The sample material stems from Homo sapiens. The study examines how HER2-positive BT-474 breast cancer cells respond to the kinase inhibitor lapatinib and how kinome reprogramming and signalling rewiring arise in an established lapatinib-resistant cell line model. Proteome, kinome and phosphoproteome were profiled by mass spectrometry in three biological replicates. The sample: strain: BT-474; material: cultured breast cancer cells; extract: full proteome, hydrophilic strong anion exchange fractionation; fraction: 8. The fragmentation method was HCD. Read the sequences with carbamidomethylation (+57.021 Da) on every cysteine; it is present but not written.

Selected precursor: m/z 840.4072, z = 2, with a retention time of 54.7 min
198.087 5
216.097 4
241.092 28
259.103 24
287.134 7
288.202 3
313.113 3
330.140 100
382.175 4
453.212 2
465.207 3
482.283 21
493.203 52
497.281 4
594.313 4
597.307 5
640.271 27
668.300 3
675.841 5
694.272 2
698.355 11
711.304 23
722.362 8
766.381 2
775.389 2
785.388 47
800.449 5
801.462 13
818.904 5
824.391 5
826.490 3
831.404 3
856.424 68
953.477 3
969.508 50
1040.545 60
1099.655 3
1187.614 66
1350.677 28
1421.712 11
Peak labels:
ion	m/z
y2 +LR	288.20
y4 +GH	482.28
y5 +D	597.31
y6 +T	698.36
y7 +S	785.39
y8 +A	856.42
y9 +L	969.51
y10 +A	1040.55
y11 +F	1187.61
y11 2+	594.31
y12 +Y	1350.68
y12 2+	675.84
y13 +A	1421.71
y14 2+ +Q	775.39
b2 +[Carbamyl]-SQ	259.10
b3 +A	330.14
b4 +Y	493.20
b5 +F	640.27
b6 +A	711.30
b7 +L	824.39
y14-H2O 2+	766.38
b2-H2O	241.09
b3-NH3	313.11
a4	465.21
precursor-H2O 2+	831.40
internal-AYF	382.18
internal-AYFA	453.21
Shortlist: {"[Carbamyl]-SQAYFALASTDGHLR": "99%"}
Mods: carbamylation on the N-terminus
Molecular formula: C73H110N22O24
Theoretical neutral mass: 1678.8063 Da
Error: -3.9 ppm
Bond coverage: 12 of 14
Source protein: WD repeat-containing protein 43 (WDR43, Q15061)
Species: Homo sapiens
Measured neutral mass: 1678.800 Da
Stretches of unproven order: G12-H13, L14-R15